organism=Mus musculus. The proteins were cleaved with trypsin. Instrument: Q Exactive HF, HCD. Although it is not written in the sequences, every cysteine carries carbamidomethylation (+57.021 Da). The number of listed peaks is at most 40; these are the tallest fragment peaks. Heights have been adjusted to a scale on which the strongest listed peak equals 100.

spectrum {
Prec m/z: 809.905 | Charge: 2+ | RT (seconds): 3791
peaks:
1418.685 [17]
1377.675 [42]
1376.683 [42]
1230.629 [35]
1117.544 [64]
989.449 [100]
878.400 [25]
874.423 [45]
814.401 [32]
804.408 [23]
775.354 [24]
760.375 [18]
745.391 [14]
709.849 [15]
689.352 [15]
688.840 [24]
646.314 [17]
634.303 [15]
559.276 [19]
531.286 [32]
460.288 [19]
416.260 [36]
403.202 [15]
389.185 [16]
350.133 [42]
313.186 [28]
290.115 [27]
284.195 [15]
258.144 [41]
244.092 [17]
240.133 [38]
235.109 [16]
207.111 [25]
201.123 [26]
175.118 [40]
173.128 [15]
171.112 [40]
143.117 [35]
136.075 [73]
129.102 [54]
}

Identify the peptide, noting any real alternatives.
VTGMLKDVEDDLQR, 0.99

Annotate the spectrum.
175.118 = y1; 416.260 = y3; 531.286 = y4; 646.314 = y5; 775.354 = y6; 874.423 = y7; 989.449 = y8; 1117.544 = y9; 559.276 = y9²⁺; 1230.629 = y10; 1418.685 = y12; 709.849 = y12²⁺; 760.375 = y13²⁺; 201.123 = b2; 258.144 = b3; 389.185 = b4; 745.391 = b7; 240.133 = b3-H2O; 173.128 = a2; 290.115 = internal TGM; 403.202 = internal TGML